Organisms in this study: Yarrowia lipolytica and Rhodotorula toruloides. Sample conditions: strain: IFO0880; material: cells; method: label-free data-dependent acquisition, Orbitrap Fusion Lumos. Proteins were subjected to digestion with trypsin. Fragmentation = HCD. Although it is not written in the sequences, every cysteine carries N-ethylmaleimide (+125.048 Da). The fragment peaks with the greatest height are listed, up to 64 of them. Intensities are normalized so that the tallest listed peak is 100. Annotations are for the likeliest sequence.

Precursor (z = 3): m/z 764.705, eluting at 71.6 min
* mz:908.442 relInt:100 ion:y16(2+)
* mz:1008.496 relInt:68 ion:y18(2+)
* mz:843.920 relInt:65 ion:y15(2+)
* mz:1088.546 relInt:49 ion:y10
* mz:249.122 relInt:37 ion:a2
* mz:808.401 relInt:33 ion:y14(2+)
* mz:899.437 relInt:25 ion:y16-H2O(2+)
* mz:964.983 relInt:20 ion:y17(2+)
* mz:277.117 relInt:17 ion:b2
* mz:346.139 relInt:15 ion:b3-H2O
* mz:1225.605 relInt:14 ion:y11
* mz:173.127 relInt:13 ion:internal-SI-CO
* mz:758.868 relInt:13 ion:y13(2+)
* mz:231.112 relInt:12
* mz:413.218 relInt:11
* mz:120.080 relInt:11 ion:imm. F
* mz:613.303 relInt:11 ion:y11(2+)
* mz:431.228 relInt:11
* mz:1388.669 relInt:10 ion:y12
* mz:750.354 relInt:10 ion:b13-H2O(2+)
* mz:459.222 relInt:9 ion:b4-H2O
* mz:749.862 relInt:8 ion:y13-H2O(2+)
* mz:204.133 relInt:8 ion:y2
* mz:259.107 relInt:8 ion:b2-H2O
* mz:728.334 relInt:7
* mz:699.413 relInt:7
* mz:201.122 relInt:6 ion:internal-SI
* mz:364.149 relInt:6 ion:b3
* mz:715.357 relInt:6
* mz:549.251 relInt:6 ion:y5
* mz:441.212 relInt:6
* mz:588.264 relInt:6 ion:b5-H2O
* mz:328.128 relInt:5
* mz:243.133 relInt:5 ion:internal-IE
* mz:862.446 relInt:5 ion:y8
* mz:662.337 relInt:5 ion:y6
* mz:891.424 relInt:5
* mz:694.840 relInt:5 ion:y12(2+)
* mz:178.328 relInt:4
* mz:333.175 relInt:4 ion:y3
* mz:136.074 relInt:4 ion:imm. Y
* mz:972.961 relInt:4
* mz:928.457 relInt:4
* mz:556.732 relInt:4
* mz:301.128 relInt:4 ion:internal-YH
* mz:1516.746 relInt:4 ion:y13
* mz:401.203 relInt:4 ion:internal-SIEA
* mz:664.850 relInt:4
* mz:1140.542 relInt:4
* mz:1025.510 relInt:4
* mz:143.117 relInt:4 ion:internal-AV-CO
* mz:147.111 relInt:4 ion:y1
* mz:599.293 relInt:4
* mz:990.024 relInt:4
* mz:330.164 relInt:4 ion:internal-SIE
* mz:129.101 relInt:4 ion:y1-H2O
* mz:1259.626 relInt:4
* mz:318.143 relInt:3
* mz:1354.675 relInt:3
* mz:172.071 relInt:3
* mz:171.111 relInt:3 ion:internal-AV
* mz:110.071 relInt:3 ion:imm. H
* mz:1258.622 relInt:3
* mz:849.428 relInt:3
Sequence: EFSIEAVQYHPESILSEEGK
Estimated confidence: very high
Calculated mass: 2291.0958 Da
Share of listed intensity explained: 83%
Cleavages seen: 15 of 19
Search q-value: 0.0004
Measured neutral mass: 2291.093 Da
Stretches of unproven order: E1-F2, P11-E12, S13-I14, S16-E17